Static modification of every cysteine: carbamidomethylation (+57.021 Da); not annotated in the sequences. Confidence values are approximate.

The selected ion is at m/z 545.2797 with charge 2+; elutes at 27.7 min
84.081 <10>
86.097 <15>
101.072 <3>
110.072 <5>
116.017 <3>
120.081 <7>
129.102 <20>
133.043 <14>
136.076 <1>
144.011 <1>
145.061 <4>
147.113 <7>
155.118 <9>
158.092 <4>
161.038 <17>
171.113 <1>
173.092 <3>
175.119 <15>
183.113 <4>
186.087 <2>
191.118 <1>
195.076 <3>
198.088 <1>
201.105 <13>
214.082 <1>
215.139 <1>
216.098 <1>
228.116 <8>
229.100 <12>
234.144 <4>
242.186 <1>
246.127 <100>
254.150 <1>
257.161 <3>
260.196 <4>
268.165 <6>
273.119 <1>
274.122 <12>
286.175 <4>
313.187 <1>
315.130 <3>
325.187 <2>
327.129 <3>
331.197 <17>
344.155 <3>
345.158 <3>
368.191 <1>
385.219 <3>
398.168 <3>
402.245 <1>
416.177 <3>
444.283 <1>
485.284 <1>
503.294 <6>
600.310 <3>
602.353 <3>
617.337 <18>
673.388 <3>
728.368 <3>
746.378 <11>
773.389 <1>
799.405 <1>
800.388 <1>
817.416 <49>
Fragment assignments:
imm(K-NH3): 84.081
imm(L/I): 86.097
y1-H2O: 129.102
b2: 145.061
y1: 147.113
b3-H2O: 214.082
y2: 234.144
y3-H2O: 313.187
y3: 331.197
y4: 444.283
y6: 602.353
y7: 673.388
Suggested sequence: SGSNAAASLPSK
How sure: strong, 90%
Modifications: none
Formula: C44H76N14O18
Monoisotopic mass: 1088.5462 Da
Precursor mass error: -1.2 ppm
Protein match: DNA-directed RNA polymerase III subunit RPC3 (RPC82, P32349)
Species: Saccharomyces cerevisiae
Precursor neutral mass: 1088.545 Da
Looks chimeric with: CIAENTQVR, charge 2, m/z 545.77; its peaks: y1 175.119, b2 274.122, b3 345.158, y3 402.245, y4 503.294, y5 617.337, y6 746.378, y7 817.416

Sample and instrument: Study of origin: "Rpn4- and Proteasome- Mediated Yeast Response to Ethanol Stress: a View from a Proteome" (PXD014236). Sample species: Saccharomyces cerevisiae. Baker's yeast strains (wild type, RPN4 deletion, and reduced-proteasome PRE1 promoter mutant) were exposed briefly to ethanol. The proteomes were compared to see how the ubiquitin-proteasome system and Rpn4 shape the ethanol stress response. Conditions of this sample: medium: YPD. Enzyme: trypsin. Data acquired on Q Exactive HF.